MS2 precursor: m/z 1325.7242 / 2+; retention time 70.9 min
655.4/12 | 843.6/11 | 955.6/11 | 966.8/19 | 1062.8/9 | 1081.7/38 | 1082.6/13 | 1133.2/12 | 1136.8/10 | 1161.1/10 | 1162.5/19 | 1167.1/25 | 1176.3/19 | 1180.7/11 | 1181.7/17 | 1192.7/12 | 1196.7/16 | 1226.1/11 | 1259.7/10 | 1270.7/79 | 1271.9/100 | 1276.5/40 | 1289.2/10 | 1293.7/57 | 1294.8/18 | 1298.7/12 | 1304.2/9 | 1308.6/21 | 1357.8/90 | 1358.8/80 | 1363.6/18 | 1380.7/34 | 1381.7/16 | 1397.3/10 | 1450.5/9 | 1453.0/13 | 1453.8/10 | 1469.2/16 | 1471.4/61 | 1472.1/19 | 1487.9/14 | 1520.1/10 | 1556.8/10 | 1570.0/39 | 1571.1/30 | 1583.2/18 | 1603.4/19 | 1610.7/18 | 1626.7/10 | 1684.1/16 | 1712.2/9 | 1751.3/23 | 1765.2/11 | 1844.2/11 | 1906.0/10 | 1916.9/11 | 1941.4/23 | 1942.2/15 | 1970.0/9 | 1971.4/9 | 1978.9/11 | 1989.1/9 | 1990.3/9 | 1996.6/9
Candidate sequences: {"NADPAELEQIVLSPAFILAAE[Methyl]SLPK": "very low"}
Observed mass: 2649.434 Da
Matched peaks: y9 at 955.6 | y12 at 1270.7 | y13 at 1357.8 | y15 at 1570.0 | b10 at 1081.7 | b11 at 1180.7 | b12 at 1293.7 | b13 at 1380.7 | b11-18 at 1162.5 | b13-17 at 1363.6 | b10+i at 1082.6 | b12+i at 1294.8 | y13+i at 1358.8 | b13+i at 1381.7 | y15+i at 1571.1

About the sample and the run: Sample species: Homo sapiens. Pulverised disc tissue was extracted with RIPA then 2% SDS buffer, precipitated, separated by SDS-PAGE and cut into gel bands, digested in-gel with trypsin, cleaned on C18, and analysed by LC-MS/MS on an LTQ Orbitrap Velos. Sample details: clinical group: herniated disc. The protease used was trypsin. Fragmentation was carried out by CID, with LTQ Orbitrap Velos as the instrument. Expect fragment mass errors of up to 0.5 m/z.